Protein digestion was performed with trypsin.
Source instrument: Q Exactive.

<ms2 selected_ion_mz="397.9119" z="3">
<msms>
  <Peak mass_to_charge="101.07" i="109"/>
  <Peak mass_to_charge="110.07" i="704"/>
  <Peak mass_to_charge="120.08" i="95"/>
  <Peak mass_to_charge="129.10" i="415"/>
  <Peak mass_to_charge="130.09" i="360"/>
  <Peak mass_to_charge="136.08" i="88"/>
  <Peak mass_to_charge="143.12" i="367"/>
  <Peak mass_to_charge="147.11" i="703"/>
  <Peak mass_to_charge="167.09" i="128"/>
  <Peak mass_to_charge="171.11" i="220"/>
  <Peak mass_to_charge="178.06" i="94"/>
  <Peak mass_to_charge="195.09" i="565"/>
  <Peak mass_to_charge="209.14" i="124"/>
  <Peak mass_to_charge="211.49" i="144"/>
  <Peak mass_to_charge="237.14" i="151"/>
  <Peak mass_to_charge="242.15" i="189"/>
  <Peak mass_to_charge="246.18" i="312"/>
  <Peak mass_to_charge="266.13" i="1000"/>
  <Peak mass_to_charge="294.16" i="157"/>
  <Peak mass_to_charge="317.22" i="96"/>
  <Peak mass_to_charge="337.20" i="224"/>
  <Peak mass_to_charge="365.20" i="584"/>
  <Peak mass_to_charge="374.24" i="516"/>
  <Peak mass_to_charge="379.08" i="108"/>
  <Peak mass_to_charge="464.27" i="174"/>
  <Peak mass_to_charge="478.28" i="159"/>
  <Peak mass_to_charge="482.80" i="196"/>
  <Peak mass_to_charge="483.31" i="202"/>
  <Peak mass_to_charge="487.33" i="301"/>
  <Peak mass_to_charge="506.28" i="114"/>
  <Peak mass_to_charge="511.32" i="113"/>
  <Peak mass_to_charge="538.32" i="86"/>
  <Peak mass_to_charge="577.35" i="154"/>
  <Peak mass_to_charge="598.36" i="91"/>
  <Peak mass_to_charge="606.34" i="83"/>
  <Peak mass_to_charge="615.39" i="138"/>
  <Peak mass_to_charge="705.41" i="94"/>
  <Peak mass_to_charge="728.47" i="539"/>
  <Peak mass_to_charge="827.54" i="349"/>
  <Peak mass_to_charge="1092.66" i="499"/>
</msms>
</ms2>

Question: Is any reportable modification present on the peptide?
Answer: Modifications to report: none.

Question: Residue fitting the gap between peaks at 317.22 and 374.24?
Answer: Difference 57.02, in line with glycine (G) (residue mass 57.02).

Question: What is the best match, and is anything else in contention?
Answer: VAGHVLQIGAVK (99%)

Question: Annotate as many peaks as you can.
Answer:
m/z 266.13: int. AGH
m/z 110.07: immonium H
m/z 147.11: y1
m/z 365.20: b4
m/z 195.09: int. GH
m/z 728.47: y7
m/z 374.24: y4
m/z 1092.66: y11
m/z 129.10: y1-H2O
m/z 143.12: a2
m/z 130.09: y1-NH3
m/z 827.54: y8
m/z 246.18: y2
m/z 487.33: y5
m/z 337.20: a4
m/z 171.11: b2
m/z 482.80: y9^2+
m/z 242.15: int. LQ
m/z 464.27: b5
m/z 478.28: int. HVLQ
m/z 294.16: int. GHV
m/z 577.35: b6
m/z 237.14: int. HV
m/z 615.39: y6
m/z 167.09: int. GH-CO
m/z 209.14: int. HV-CO
m/z 511.32: y10^2+
m/z 101.07: immonium Q
m/z 317.22: y3
m/z 705.41: b7
m/z 598.36: y6-NH3
m/z 538.32: y11-NH3^2+

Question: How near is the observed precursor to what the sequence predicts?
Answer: The calculated value is m/z 397.9118, and the resulting error is +0.3 ppm.

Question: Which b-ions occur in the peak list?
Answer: b2, b4, b5, b6 and b7.